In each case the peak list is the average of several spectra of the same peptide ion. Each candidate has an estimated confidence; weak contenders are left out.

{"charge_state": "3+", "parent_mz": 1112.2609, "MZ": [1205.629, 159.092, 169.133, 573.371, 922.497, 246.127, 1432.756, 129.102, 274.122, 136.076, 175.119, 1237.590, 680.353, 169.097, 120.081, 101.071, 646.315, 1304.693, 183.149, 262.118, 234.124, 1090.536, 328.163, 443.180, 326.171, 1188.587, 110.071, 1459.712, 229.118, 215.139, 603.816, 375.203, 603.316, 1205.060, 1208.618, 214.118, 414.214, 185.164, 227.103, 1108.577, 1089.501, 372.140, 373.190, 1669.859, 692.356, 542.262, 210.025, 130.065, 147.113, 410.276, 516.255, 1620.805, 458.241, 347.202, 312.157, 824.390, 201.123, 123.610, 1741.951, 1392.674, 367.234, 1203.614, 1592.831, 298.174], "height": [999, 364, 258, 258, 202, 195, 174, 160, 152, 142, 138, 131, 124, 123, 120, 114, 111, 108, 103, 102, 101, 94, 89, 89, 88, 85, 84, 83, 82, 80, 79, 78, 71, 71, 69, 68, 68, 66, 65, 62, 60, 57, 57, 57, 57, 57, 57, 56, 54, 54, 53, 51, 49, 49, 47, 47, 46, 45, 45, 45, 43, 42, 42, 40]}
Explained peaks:
175.119  y1 +R
347.202  y3 +AT
573.371  y5 +LI
922.497  y8 +SFD
1108.577  y9 +W
1205.629  y10 +P
603.316  y10^2+
1304.693  y11 +V
1432.756  y13 +GA
1741.951  y16 +PVL
214.118  b2 +VN
169.097  int PA
201.123  int DL-CO
229.118  int DL
246.127  int WS-CO
274.122  int WS
298.174  int SPL
312.157  int VDP
367.234  int PVLG
410.276  int PAKL
101.071  Q immonium
120.081  F immonium
159.092  W immonium
603.816  y10^2+ M+1
Putative IDs: {"VNN(+0.98)VDPAKLQESSPLPVLGAVPWSFDLIATR": "leaning", "VN(+0.98)NVDPAKLQESSPLPVLGAVPWSFDLIATR": "doubtful", "VNNVDPAKLQ(+0.98)ESSPLPVLGAVPWSFDLIATR": "doubtful"}
Source protein: Phosphate acetyltransferase (pta, P0A9M8); Protein positions: 201-231

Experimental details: The sample derives from Escherichia coli. Spectra were acquired by HCD fragmentation.